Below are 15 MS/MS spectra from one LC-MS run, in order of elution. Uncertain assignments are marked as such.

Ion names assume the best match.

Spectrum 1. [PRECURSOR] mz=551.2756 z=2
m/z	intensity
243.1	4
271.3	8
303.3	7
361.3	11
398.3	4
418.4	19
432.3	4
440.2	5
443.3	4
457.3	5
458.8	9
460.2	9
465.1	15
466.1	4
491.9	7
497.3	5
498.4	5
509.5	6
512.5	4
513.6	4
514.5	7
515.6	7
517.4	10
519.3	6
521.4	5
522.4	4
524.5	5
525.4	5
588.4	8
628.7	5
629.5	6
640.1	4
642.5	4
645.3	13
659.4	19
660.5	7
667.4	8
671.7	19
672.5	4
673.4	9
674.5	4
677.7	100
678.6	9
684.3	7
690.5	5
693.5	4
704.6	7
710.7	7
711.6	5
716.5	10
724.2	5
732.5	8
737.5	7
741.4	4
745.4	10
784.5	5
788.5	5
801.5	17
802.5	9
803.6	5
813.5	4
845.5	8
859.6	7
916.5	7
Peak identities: 361.3 y2, 460.2 y3, 588.4 y4, 659.4 y5, 845.5 y6, 916.5 y7, 458.8 y7^2, 741.4 b7, 497.3 b5-NH3, 660.5 y5 isotope
Proposed sequence: ANAE(cam)AQVWR - very low or (cam)-ANAEAQVWR - very low
Measured neutral mass: 1100.537 Da

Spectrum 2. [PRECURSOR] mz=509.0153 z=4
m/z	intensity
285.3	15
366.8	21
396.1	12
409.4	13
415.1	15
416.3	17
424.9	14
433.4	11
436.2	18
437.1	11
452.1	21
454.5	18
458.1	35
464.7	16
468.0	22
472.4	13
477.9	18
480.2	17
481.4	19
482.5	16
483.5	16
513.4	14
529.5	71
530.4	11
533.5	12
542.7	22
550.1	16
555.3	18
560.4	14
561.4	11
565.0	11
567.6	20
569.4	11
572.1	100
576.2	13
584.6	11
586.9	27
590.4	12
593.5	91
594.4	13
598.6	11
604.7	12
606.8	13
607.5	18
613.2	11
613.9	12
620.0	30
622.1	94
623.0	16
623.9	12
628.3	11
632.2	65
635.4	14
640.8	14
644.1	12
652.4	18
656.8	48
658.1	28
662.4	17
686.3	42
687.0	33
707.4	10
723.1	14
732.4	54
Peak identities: 529.5 y8^2, 593.5 y9^2, 622.1 y10^2, 686.3 y11^2, 458.1 y11^3, 662.4 b6, 424.9 b8^2
Proposed sequence: LKGAYEEGQE(cam)QLEAVRR - low or LKGAYEEGQEQLE(cam)AVRR - very low
Measured neutral mass: 2032.032 Da

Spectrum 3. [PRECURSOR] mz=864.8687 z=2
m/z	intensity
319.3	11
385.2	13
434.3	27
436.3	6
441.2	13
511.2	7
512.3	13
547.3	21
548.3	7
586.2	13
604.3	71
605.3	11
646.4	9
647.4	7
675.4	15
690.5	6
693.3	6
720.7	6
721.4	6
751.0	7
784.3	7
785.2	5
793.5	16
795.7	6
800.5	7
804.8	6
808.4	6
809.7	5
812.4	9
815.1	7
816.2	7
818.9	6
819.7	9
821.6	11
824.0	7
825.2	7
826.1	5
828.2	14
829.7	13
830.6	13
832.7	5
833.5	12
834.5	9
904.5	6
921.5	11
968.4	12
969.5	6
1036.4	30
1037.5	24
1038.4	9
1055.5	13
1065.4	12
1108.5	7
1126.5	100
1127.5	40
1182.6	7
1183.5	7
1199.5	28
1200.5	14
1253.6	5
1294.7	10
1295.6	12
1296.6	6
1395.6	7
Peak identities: 319.3 y2, 434.3 y3, 547.3 y4, 646.4 y5, 793.5 y6, 921.5 y7, 1036.4 y8, 1199.5 y9, 751.0 y12^2, 800.5 y13^2, 693.3 b6, 808.4 b7, 1295.6 b11, 904.5 y7-NH3, 1253.6 y10-NH3, 441.2 b4-H2O, 512.3 b5-H2O, 675.4 b6-H2O, 1065.4 b9-H2O, 1055.5 a9, 548.3 y4 isotope, 1037.5 y8 isotope, 1200.5 y9 isotope, 1296.6 b11 isotope
Proposed sequence: EVDDAYDQM(ox)VIDD(cam)K - low or EVDDAYDQM(ox)VID(cam)DK - very low
Measured neutral mass: 1727.723 Da

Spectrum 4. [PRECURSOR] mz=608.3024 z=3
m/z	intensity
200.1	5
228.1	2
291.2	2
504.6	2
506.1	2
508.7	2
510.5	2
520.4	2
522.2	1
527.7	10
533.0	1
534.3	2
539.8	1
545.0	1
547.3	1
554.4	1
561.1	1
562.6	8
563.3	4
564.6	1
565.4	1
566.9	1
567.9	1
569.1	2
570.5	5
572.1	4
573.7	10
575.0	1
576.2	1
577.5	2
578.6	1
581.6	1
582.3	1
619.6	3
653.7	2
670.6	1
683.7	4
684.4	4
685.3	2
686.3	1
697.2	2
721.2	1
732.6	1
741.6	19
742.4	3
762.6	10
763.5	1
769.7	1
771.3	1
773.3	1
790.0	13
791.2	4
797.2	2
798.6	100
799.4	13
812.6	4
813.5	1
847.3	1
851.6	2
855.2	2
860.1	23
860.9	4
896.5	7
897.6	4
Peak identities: nothing assigned
Proposed sequence: unassigned
Measured neutral mass: 1821.885 Da

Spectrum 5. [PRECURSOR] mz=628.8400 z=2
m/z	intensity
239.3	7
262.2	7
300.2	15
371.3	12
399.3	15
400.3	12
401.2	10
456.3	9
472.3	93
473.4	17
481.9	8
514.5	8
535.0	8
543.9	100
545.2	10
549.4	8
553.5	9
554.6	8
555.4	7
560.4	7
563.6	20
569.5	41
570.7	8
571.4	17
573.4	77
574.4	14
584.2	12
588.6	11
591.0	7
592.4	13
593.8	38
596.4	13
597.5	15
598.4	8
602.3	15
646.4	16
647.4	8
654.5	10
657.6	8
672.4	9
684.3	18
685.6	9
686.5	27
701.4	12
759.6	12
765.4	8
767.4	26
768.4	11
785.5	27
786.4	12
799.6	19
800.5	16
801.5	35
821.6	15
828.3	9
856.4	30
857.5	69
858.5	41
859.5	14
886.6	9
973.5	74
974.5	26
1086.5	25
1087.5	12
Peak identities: 262.2 y2, 472.3 y4, 573.4 y5, 686.5 y6, 858.5 y7, 973.5 y8, 1086.5 y9, 543.9 y9^2, 399.3 b4, 571.4 b5, 684.3 b6, 785.5 b7, 767.4 b7-H2O, 371.3 a4, 473.4 y4 isotope, 574.4 y5 isotope, 768.4 b7-H2O isotope, 786.4 b7 isotope, 859.5 y7 isotope, 974.5 y8 isotope, 1087.5 y9 isotope
Proposed sequence: VAIDD(cam)ITPIDK - very low or VAID(cam)DITPIDK - very low
Measured neutral mass: 1255.665 Da

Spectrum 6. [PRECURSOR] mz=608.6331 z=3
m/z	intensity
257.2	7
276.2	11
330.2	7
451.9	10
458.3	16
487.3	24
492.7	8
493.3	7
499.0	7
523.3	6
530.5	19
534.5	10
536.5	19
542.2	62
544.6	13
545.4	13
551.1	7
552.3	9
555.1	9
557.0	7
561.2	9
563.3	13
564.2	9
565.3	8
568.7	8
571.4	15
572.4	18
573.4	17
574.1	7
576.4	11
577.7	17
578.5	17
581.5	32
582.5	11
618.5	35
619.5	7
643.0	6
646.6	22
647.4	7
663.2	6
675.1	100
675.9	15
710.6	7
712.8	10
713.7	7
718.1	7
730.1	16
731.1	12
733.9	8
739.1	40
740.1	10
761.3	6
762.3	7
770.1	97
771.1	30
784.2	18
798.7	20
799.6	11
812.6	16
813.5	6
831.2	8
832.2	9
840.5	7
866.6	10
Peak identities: 451.9 y8^2, 618.5 y11^2, 675.1 y12^2, 739.1 y13^2, 812.6 y14^2, 542.2 y14^3, 330.2 b3-H2O, 458.3 b4-H2O, 571.4 b5-H2O, 487.3 y5 or y9^2
Proposed sequence: EAFQLM(ox)DAD(cam)KDGIIGK - low or EAFQLM(ox)DADKD(cam)GIIGK - very low or EAFQLM(ox)D(cam)ADKDGIIGK - very low
Measured neutral mass: 1822.877 Da

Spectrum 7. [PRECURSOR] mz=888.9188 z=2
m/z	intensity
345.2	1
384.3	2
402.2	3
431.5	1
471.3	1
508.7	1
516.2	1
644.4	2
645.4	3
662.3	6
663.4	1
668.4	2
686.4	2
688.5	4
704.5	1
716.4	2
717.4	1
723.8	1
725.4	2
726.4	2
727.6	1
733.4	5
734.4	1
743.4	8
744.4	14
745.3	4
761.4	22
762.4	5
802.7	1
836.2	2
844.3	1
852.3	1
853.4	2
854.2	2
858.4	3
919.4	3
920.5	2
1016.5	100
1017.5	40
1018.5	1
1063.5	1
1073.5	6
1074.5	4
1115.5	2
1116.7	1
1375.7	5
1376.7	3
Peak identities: 725.4 y5, 919.4 y7, 1016.5 y8, 1115.5 y9, 1375.7 y11, 688.5 y11^2, 402.2 b4, 662.3 b6, 761.4 b7, 858.4 b8, 384.3 b4-H2O, 743.4 b7-H2O, 744.4 b7-NH3, 733.4 a7, 663.4 b6 isotope, 745.3 b7-NH3 isotope, 762.4 b7 isotope, 920.5 y7 isotope, 1017.5 y8 isotope, 1116.7 y9 isotope, 1376.7 y11 isotope
Proposed sequence: AGSE(cam)PYVPPPSYWNR - very low or (cam)-AGSEPYVPPPSYWNR - very low
Measured neutral mass: 1775.823 Da

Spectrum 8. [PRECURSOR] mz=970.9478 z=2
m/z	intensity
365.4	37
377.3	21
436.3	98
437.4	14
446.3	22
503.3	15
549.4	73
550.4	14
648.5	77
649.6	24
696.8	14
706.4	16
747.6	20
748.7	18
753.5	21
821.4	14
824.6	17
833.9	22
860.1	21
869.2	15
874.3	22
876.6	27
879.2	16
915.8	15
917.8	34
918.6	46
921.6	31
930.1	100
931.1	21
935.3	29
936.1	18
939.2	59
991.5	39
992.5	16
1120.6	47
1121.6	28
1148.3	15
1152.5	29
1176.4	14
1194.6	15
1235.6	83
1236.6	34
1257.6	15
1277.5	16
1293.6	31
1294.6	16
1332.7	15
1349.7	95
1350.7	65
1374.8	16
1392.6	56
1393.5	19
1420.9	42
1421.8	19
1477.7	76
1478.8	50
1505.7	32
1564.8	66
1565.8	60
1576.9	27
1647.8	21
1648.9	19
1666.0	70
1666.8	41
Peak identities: 436.3 y4, 549.4 y5, 648.5 y6, 747.6 y7, 876.6 y8, 991.5 y9, 1120.6 y10, 1235.6 y11, 1349.7 y12, 1420.9 y13, 1477.7 y14, 1564.8 y15, 1666.0 y16, 869.2 y17^2, 377.3 b3, 706.4 b7, 821.4 b8, 1194.6 b11, 1293.6 b12, 1392.6 b13, 1505.7 b14, 1576.9 b15, 1647.8 b16, 1332.7 y12-NH3, 860.1 y17-H2O^2, 446.3 b4-H2O, 503.3 b5-H2O, 1176.4 b11-H2O, 437.4 y4 isotope, 550.4 y5 isotope, 649.6 y6 isotope, 992.5 y9 isotope, 1121.6 y10 isotope, 1236.6 y11 isotope, 1294.6 b12 isotope, 1350.7 y12 isotope, 1393.5 b13 isotope, 1421.8 y13 isotope, 1478.8 y14 isotope, 1565.8 y15 isotope, 1648.9 b16 isotope, 1666.8 y16 isotope
Proposed sequence: (cam)-M(ox)ATSGANDEDEVVIAAFK - moderate
Measured neutral mass: 1939.881 Da

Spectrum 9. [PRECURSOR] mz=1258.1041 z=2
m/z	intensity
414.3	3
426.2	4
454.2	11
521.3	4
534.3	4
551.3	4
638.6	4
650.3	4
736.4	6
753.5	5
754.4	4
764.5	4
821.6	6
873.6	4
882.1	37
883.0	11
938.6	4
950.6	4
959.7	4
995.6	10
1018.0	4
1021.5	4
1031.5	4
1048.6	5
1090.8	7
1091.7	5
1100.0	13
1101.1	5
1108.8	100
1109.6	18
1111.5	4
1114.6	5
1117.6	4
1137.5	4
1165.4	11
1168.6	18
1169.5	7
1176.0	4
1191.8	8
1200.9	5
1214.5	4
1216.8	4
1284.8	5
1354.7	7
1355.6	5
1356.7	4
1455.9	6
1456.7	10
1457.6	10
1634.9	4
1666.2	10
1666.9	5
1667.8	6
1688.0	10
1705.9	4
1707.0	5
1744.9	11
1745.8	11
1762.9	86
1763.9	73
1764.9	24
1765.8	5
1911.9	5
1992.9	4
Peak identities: 521.3 y4, 764.5 y6, 950.6 y7, 1021.5 y8, 1168.6 y9, 1354.7 y11, 1762.9 y15, 882.1 y15^2, 938.6 y16^2, 995.6 y17^2, 1108.8 y19^2, 1165.4 y20^2, 753.5 b7, 1744.9 y15-H2O, 736.4 b7-NH3, 1169.5 y9 isotope, 1355.6 y11 isotope, 1763.9 y15 isotope
Proposed sequence: DAIPENLPPLTADFAE(cam)DKDVC(cam)K - very low or DAIPENLPPLTADFAED(cam)KDVC(cam)K - very low or DAIPENLPPLTADFAEDKD(cam)VC(cam)K - very low or DAIPENLPPLTADFAEDK(cam)DVC(cam)K - very low
Measured neutral mass: 2514.194 Da

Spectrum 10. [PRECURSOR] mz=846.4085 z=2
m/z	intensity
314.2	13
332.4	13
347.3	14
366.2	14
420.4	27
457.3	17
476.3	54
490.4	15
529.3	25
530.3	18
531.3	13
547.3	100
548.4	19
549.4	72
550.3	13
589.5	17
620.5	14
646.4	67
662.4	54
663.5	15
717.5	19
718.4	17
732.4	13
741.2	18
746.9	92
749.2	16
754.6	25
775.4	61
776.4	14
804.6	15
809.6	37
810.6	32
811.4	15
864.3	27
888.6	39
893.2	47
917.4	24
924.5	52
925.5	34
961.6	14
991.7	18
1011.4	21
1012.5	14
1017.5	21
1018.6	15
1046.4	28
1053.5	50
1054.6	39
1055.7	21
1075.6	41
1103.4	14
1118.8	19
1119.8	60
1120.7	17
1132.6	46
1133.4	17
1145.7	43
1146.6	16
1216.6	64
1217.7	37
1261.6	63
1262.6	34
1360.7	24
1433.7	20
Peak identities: 347.3 y2, 476.3 y3, 547.3 y4, 646.4 y5, 775.4 y6, 888.6 y7, 1017.5 y8, 1132.6 y9, 1261.6 y10, 1360.7 y11, 754.6 y12^2, 332.4 b3, 804.6 b7, 917.4 b8, 1145.7 b10, 1216.6 b11, 529.3 y4-H2O, 314.2 b3-H2O, 548.4 y4 isotope, 776.4 y6 isotope, 1018.6 y8 isotope, 1133.4 y9 isotope, 1146.6 b10 isotope, 1217.7 b11 isotope, 1262.6 y10 isotope
Proposed sequence: LAFVEDELEVAED(cam)R - low or LAFVEDELEVAE(cam)DR - very low
Measured neutral mass: 1690.802 Da

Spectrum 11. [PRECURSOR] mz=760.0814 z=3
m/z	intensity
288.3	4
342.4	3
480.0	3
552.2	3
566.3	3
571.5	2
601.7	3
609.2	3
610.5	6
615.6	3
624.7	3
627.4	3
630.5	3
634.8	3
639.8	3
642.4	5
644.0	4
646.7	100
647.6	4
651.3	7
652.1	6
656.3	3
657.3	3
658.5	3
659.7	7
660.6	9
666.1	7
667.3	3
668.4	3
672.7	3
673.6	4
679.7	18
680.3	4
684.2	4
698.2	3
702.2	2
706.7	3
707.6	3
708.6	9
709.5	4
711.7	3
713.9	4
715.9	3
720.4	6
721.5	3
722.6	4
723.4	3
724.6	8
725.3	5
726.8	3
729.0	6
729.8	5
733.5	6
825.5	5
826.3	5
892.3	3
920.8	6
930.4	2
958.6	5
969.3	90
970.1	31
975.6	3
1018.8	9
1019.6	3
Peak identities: 288.3 y2, 969.3 y18^2, 646.7 y18^3, 1018.8 y19^2, 679.7 y19^3, 668.4 b6, 724.6 b14-H2O^2
Proposed sequence: EIVPGD(cam)LVEVSVGDKIPADIR - very low or EIVPGDLVE(cam)VSVGDKIPADIR - very low or EIVPGDLVEVSVGD(cam)KIPADIR - very low
Measured neutral mass: 2277.222 Da

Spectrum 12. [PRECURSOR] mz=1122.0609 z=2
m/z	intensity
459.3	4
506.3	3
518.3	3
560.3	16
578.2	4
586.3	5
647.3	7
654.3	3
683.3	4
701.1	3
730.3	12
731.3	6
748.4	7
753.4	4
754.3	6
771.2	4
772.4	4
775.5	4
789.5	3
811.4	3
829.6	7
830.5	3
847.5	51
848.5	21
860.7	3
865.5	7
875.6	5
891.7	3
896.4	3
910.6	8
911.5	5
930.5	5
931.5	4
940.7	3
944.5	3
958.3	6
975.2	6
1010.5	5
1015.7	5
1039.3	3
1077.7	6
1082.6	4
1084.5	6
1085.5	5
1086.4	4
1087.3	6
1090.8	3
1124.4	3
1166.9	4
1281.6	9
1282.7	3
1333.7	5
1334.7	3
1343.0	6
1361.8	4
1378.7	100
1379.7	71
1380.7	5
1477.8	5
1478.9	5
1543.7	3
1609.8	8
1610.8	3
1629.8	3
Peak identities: 506.3 y4, 910.6 y7, 1281.6 y11, 1378.7 y12, 1477.8 y13, 578.2 b5, 865.5 b8, 1333.7 b13, 1609.8 b15, 459.3 b4-H2O, 560.3 b5-H2O, 647.3 b6-H2O, 748.4 b7-H2O, 847.5 b8-H2O, 944.5 b9-H2O, 730.3 y6-NH3 or y13-H2O^2, 848.5 b8-H2O isotope, 911.5 y7 isotope, 1282.7 y11 isotope, 1334.7 b13 isotope, 1379.7 y12 isotope, 1610.8 b15 isotope
Proposed sequence: (fo)-TFVTTSTVPGSQVYIQETTR - low
Measured neutral mass: 2242.107 Da

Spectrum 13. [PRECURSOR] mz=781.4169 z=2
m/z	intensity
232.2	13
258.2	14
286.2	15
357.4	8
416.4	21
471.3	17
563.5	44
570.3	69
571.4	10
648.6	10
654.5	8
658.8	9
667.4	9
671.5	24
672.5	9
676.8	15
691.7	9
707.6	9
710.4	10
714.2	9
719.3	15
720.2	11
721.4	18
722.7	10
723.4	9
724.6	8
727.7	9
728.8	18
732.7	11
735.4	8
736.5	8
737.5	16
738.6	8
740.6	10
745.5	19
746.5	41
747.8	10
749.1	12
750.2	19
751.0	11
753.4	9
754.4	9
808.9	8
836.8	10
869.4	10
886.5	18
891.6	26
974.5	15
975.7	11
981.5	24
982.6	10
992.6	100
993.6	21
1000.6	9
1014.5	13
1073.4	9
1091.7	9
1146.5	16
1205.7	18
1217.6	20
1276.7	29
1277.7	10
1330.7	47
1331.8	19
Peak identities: 232.2 y2, 416.4 y4, 563.5 y5, 891.6 y8, 992.6 y9, 1091.7 y10, 1205.7 y11, 1276.7 y12, 286.2 b2, 471.3 b4, 570.3 b5, 671.5 b6, 886.5 b8, 1146.5 b10, 1217.6 b11, 1330.7 b12, 974.5 y9-H2O, 869.4 b8-NH3, 981.5 b9-H2O, 258.2 a2, 571.4 b5 isotope, 672.5 b6 isotope, 975.7 y9-H2O isotope, 982.6 b9-H2O isotope, 993.6 y9 isotope, 1277.7 y12 isotope, 1331.8 b12 isotope
Proposed sequence: (cam)-DIANVTNTIFALGR - moderate
Measured neutral mass: 1560.819 Da

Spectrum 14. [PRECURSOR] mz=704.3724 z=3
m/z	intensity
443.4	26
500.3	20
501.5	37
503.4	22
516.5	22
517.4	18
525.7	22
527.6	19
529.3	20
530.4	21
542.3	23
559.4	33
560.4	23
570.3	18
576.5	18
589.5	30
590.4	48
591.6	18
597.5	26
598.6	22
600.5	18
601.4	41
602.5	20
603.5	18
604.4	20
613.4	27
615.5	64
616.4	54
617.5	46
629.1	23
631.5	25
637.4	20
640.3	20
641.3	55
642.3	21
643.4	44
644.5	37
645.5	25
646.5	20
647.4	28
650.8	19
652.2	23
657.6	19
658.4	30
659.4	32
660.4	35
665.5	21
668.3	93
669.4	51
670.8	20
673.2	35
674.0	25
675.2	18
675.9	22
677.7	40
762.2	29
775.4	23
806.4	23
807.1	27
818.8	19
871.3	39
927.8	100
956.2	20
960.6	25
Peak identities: 589.5 y5, 530.4 y9^2, 806.4 y14^2, 871.3 y15^2, 927.8 y16^2, 500.3 b4, 576.5 b10^2, 641.3 b11^2, 762.2 b13^2, 818.8 b14^2
Proposed sequence: (cam)-SLLESSLHQVEIELDSVR - very low
Measured neutral mass: 2110.095 Da

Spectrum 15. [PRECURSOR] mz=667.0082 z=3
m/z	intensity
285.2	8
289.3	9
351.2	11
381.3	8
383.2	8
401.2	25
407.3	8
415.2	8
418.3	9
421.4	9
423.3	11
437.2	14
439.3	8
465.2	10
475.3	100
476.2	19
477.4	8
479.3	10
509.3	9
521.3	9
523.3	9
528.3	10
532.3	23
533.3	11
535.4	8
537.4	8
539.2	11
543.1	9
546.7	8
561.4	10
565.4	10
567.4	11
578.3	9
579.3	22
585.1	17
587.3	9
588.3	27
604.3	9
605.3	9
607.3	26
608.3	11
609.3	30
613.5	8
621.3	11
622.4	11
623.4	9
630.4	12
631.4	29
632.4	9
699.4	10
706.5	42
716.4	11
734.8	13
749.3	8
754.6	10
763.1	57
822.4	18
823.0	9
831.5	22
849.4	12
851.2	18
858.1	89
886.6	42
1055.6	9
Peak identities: 289.3 y3, 418.3 y4, 475.3 y5, 588.3 y6, 716.4 y7, 831.5 y8, 858.1 y16^2, 285.2 b2, 699.4 b6, 1055.6 b9, 528.3 b9^2, 585.1 b10^2, 706.5 b12^2, 763.1 b13^2, 401.2 y4-NH3, 476.2 y5 isotope
Proposed sequence: (cam)-NLADEVKDLLDQIGEGGR - very low or NLADEVKD(cam)LLDQIGEGGR - very low or NLAD(cam)EVKDLLDQIGEGGR - very low or NLADE(cam)VKDLLDQIGEGGR - very low
Measured neutral mass: 1998.003 Da

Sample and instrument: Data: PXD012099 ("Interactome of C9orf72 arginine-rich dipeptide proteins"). Sample organism: Drosophila melanogaster. Sample conditions: material: brain (adult neurons); genotype: elavGS-driven polyPR (90-100 repeats) with GSTAP tag; treatment: bait: polyPR; extract: tandem affinity purification (GSTAP). Digestion was done with trypsin. Setup: LTQ Orbitrap Velos, CID. Expect fragment mass errors of up to 0.5 m/z.